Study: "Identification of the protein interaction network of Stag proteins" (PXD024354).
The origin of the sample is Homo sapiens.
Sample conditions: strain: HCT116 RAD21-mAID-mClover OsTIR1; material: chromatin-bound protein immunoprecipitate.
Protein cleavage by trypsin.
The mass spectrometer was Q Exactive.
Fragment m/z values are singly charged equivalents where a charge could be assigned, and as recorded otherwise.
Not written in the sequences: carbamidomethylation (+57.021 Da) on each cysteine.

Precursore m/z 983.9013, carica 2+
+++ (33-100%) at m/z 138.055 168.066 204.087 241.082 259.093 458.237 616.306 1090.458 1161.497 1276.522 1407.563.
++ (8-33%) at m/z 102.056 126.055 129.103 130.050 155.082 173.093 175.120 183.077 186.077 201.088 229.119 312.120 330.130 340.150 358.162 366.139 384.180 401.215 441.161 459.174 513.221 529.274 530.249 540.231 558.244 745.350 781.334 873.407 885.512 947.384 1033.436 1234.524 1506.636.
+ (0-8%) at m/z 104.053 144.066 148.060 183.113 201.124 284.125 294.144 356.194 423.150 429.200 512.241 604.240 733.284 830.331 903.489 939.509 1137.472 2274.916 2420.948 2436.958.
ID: KNDMDEPPSGDFGGDEEK (60%); or something unlisted (40%)
Observed mass: 1965.788 Da
Labelled peaks: y7 at 781.334; y11 at 1137.472; y12 at 1234.524; b5 at 604.240; b6 at 733.284; b7 at 830.331; y1-H2O at 129.103; imm E at 102.056; imm M at 104.053